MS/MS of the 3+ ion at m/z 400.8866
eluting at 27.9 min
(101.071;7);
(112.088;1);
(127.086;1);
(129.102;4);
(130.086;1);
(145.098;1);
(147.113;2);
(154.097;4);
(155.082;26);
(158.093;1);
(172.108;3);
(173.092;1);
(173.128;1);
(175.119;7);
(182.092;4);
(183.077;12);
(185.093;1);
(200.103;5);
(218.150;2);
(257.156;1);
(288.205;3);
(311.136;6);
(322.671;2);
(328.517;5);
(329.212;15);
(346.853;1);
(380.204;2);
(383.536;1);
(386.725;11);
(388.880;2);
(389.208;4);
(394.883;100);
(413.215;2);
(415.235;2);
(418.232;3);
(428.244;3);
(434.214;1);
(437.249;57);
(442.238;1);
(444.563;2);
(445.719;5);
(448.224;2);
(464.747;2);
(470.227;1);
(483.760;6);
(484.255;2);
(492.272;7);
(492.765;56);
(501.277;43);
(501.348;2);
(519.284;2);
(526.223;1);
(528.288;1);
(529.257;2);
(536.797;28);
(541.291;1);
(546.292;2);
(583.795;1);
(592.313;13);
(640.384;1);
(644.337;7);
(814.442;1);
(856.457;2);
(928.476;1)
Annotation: 175.119 is y1, 288.205 is y2, 329.212 is y5++, 386.725 is y6++, 437.249 is y7++, 501.277 is y8++, 536.797 is y9++, 200.103 is b2, 158.093 is y1-NH3, 640.384 is y5-NH3, 856.457 is y7-NH3, 428.244 is y7-H2O++, 492.272 is y8-H2O++, 492.765 is y8-NH3++, 528.288 is y9-NH3++, 182.092 is b2-H2O, 183.077 is b2-NH3, 311.136 is b3-NH3, 526.223 is b5-H2O, 448.224 is b8-H2O++, 101.071 is a1, 172.108 is a2, 394.883 is parent-H2O+++, 112.088 is imm(R-NH3)
Ranking:
- QAQTDRVNLR: high, 99%
Mods: none
Matched intensity: 75%
Order not shown by the fragments: R6-N8

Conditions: The sample derives from Homo sapiens. Fragmentation used: HCD.